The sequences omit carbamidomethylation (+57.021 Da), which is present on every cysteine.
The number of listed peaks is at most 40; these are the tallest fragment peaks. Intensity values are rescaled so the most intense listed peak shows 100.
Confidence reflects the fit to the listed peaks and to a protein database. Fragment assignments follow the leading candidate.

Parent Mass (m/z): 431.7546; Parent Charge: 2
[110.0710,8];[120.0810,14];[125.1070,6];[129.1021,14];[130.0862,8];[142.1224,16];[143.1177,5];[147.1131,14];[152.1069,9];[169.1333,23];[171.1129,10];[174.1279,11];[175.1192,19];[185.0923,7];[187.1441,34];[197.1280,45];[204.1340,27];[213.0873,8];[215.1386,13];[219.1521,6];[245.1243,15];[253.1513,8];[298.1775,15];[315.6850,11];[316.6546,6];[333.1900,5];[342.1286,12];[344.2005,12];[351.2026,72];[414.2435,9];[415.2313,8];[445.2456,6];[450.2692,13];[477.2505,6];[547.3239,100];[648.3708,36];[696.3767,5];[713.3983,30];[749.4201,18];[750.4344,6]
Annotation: y1 = 147.1131 | y2 = 204.1340 | y3 = 351.2026 | y4 = 450.2692 | y5 = 547.3239 | y6 = 648.3708 | y7 = 749.4201 | b2 = 215.1386 | y1-H2O = 129.1021 | y1-NH3 = 130.0862 | y3-H2O = 333.1900 | y6-H2O(2+) = 315.6850 | b2-H2O = 197.1280 | b3-H2O = 298.1775 | a2 = 187.1441 | int TPVF = 445.2456 | imm(F) = 120.0810
Best match: LTTPVFGK
Certainty: 0.99
Modified residues: none
Theoretical neutral mass: 861.4960 Da
Precursor mass error: -1.6 ppm
Intensity explained: 65%
Backbone bonds with an ion: 7 of 7
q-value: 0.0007
Measured neutral mass: 861.495 Da

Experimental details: Proteolysis: trypsin. Instrument = Orbitrap Fusion Lumos.